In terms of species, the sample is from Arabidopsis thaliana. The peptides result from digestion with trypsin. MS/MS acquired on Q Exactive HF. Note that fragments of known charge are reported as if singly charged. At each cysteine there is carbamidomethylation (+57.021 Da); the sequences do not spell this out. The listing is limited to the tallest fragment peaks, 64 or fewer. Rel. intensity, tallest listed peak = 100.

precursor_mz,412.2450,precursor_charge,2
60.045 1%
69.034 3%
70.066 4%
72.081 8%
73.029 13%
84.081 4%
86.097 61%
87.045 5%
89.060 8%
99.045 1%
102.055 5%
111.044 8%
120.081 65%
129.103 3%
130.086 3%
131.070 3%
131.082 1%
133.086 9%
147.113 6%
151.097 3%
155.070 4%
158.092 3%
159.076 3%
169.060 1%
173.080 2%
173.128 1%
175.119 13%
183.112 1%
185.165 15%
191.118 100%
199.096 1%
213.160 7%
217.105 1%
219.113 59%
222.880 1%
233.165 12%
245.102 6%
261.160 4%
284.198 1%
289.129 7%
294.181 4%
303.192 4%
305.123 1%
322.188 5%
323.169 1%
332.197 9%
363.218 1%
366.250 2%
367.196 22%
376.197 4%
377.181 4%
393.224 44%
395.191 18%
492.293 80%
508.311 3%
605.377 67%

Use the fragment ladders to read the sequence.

Precursor m/z 412.2450, charge 2+, neutral mass 822.475 Da.

y ladder as read from the C-terminus, with water plus a proton (19.018) as the base:
y1 175.119: +156.101 = R
y2 322.188: +147.069 = F
y3 393.224: +71.036 = A
y4 492.293: +99.069 = V
y5 605.377: +113.084 = L/I
From the last y ion to the whole peptide (MH+): 218.11 = a gap that could be A + F

Series: b; read from: N-terminus; start: a proton (1.007):
b2 219.113: +218.106 = a gap that could be A + F
b3 332.197: +113.084 = L/I

Putting the steps together: <218.106>LVAFR. This is not a full sequence. Leu and Ile weigh the same, so both are written L.

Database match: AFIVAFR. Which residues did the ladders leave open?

218.106: AF, 218.106 by calculation
Peptide mass: 822.475 Da (calculated).

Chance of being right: 99%
Annotation: 191.118 a2, 492.293 y4, 605.377 y5, 120.081 imm. F, 86.097 imm. L/I, 219.113 b2, 393.224 y3, 185.165 int. IV-CO, 175.119 y1, 233.165 int. FI-CO, 332.197 b3, 72.081 imm. V, 213.160 int. IV, 322.188 y2, 261.160 int. FI, 303.192 y5 2+, 376.197 y3-NH3, 158.092 y1-NH3, 284.198 int. IVA